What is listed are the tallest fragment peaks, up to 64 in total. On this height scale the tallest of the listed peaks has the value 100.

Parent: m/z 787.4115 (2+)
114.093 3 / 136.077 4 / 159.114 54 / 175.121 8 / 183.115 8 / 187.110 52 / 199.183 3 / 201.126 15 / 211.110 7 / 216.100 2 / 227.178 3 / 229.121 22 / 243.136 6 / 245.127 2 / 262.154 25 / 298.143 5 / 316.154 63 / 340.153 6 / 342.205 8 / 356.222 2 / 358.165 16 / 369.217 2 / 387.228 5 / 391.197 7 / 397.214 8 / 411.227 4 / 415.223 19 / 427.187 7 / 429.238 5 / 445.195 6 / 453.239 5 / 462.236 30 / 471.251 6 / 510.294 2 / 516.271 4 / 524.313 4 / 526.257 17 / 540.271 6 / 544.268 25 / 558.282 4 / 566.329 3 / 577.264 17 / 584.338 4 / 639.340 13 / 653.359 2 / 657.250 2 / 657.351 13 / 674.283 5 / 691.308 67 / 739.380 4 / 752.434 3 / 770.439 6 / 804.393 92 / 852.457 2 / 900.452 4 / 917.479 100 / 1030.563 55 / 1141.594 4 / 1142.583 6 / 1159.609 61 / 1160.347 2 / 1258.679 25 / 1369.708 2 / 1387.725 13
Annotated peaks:
- 159.114: a(2)
- 175.121: y(1)
- 187.110: b(2)
- 199.183: int IL-CO
- 201.126: int VE-CO
- 211.110: int VE-H2O
- 227.178: int IL
- 229.121: int VE
- 243.136: int EI
- 245.127: y(2)-NH3
- 262.154: y(2)
- 298.143: b(3)-H2O
- 316.154: b(3)
- 340.153: int EVE-H2O
- 342.205: int VEI
- 356.222: int EIL
- 358.165: int EVE
- 387.228: a(4)
- 391.197: y(3)
- 397.214: b(4)-H2O
- 415.223: b(4)
- 462.236: y(4)
- 471.251: int EVEI
- 516.271: a(5)
- 526.257: b(5)-H2O
- 544.268: b(5)
- 577.264: y(5)
- 639.340: b(6)-H2O
- 657.351: b(6)
- 674.283: y(6)-NH3
- 691.308: y(6)
- 752.434: b(7)-H2O
- 770.439: b(7)
- 804.393: y(7)
- 900.452: y(8)-NH3
- 917.479: y(8)
- 1030.563: y(9)
- 1141.594: y(10)-H2O
- 1142.583: y(10)-NH3
- 1159.609: y(10)
- 1258.679: y(11)
- 1369.708: y(12)-H2O
- 1387.725: y(12)
First choice: SVEVEILLNDAESR
Certainty: very high
Mods: none
Calculated monoisotopic mass: 1572.7995 Da
Protein match: Vacuolar protein sorting-associated protein 26B (VPS26B, Q4G0F5)
Protein positions: 9-22
Species: Homo sapiens
Precursor neutral mass: 1572.808 Da

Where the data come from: Sample from Homo sapiens. Note that fragmentation was by HCD.